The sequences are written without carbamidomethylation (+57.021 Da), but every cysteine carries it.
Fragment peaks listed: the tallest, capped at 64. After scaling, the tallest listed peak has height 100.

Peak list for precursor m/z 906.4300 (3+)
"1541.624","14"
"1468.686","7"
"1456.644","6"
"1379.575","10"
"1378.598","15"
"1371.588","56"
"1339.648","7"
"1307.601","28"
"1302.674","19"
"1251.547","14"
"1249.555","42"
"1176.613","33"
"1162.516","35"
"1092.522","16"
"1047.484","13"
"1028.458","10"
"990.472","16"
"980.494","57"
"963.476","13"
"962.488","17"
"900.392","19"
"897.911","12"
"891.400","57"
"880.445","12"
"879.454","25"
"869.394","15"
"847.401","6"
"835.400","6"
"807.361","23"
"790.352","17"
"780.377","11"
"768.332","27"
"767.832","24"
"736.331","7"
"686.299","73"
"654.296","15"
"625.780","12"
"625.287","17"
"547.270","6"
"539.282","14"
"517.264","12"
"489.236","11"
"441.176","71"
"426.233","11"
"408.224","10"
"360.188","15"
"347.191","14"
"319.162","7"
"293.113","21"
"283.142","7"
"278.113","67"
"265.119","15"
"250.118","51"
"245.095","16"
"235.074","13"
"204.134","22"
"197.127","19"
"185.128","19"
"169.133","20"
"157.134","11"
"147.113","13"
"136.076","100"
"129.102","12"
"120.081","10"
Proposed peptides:
1. AIALCHNVTPVYESN[+0.9840]GVTDQAEAEK	99%
Modifications: deamidation on N15
Chemical formula: C115H181N31O43S
Theoretical neutral mass: 2716.2650 Da
Mass error: +1.2 ppm
Matched intensity: 48%
Protein match: Probable phospholipid-transporting ATPase IIA (ATP9A, O75110)
Taxon: Homo sapiens
Interpreted peaks:
"1541.624","14" <?>
"1468.686","7" <?>
"1456.644","6" <?>
"1379.575","10" <?>
"1378.598","15" <y13+>
"1371.588","56" <?>
"1339.648","7" <?>
"1307.601","28" <?>
"1302.674","19" <?>
"1251.547","14" <?>
"1249.555","42" <y12+>
"1176.613","33" <b11+>
"1162.516","35" <y11+>
"1092.522","16" <?>
"1047.484","13" <y10+>
"1028.458","10" <?>
"990.472","16" <y9+>
"980.494","57" <b9+>
"963.476","13" <b9-NH3+>
"962.488","17" <b9-H2O+>
"900.392","19" <?>
"897.911","12" <?>
"891.400","57" <y8+>
"880.445","12" <?>
"879.454","25" <b8+>
"869.394","15" <y16++>
"847.401","6" <?>
"835.400","6" <?>
"807.361","23" <?>
"790.352","17" <y7+>
"780.377","11" <b7+>
"768.332","27" <?>
"767.832","24" <?>
"736.331","7" <?>
"686.299","73" <?>
"654.296","15" <?>
"625.780","12" <?>
"625.287","17" <y12++>
"547.270","6" <y5+>
"539.282","14" <b10++>
"517.264","12" <?>
"489.236","11" <int. PVYE>
"441.176","71" <?>
"426.233","11" <?>
"408.224","10" <?>
"360.188","15" <int. PVY>
"347.191","14" <y3+>
"319.162","7" <?>
"293.113","21" <int. YE>
"283.142","7" <?>
"278.113","67" <?>
"265.119","15" <int. YE-CO>
"250.118","51" <?>
"245.095","16" <?>
"235.074","13" <?>
"204.134","22" <?>
"197.127","19" <int. PV>
"185.128","19" <b2+>
"169.133","20" <int. PV-CO>
"157.134","11" <a2+>
"147.113","13" <y1+>
"136.076","100" <Y immonium>
"129.102","12" <y1-H2O+>
"120.081","10" <?>

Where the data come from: Sample source (organism): Homo sapiens. The proteins underwent trypsin digestion. Fragmentation technique: HCD.